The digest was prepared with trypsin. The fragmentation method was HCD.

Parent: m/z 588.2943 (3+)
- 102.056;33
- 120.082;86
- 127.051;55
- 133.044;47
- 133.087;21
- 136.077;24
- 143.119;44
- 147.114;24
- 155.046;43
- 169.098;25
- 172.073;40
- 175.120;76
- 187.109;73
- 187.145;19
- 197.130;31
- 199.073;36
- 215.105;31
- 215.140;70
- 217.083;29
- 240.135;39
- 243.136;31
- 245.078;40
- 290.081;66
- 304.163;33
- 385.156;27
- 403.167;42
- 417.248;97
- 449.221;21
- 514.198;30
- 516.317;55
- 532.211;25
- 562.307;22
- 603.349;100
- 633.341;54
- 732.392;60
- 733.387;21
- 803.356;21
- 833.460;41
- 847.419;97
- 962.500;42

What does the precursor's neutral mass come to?
Take the m/z, subtract 1.00728, multiply what remains by 3, and you get 1761.861 Da.

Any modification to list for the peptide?
Yes, the peptide is modified: carbamidomethylation on C3 and deamidation on Q10.

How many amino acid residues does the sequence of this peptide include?
Residues: 15.

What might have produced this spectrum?
EIC(cam)ELTGIDQ(deam)SVLER
ID confidence: 99%

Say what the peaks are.
102.06 is a1, 133.04 is C(cam) immonium, 169.10 is internal-SV-H2O, 175.12 is y1, 187.11 is internal-SV, 199.07 is internal-Q(deam)S-H2O, 215.14 is a2, 217.08 is internal-Q(deam)S, 243.14 is b2, 245.08 is internal-DQ(deam), 290.08 is internal-C(cam)E, 304.16 is y2, 385.16 is b3-H2O, 403.17 is b3, 417.25 is y3, 514.20 is b4-H2O, 516.32 is y4, 532.21 is b4, 603.35 is y5, 732.39 is y6, 847.42 is y7

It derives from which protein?
Unconventional myosin-Ib (MYO1B, O43795), residues 308 to 322.

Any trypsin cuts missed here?
Zero.

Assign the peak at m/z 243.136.
The ion b2 accounts for m/z 243.136: the first 2 residues (EI), charge 1+.

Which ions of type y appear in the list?
y1, y2, y3, y4, y5, y6 and y7.